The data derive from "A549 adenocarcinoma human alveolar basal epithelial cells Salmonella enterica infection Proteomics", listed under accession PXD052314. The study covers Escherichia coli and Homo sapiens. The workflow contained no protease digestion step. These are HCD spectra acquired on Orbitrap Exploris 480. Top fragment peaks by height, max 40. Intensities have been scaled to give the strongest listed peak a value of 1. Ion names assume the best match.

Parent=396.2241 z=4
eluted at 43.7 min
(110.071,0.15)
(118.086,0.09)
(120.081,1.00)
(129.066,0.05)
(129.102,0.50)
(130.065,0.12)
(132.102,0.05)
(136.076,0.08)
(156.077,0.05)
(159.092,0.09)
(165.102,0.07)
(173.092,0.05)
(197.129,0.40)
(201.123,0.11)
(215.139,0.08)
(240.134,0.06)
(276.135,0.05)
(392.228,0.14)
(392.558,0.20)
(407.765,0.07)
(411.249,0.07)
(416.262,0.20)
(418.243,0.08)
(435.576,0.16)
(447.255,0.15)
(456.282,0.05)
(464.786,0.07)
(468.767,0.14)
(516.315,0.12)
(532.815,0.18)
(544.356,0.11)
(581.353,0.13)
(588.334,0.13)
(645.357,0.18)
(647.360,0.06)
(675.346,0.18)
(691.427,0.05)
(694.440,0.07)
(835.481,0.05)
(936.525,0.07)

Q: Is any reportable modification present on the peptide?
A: No modifications to list.

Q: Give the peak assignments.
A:
m/z 416.262: y4
m/z 544.356: y5
m/z 691.427: y6
m/z 835.481: y8
m/z 418.243: y8^2
m/z 936.525: y9
m/z 468.767: y9^2
m/z 532.815: y10^2
m/z 447.255: y12^3
m/z 129.066: y2-H2O
m/z 588.334: y11-NH3^2
m/z 215.139: a2
m/z 120.081: imm F

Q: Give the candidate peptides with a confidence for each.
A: ELFQKTGSFKIRGA [99%]

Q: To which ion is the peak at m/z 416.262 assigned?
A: The peak at m/z 416.262 is the ion y4, which here means the last 4 residues (IRGA), charge 1+.

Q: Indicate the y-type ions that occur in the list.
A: y4, y5, y6, y8, y9, y10 and y12.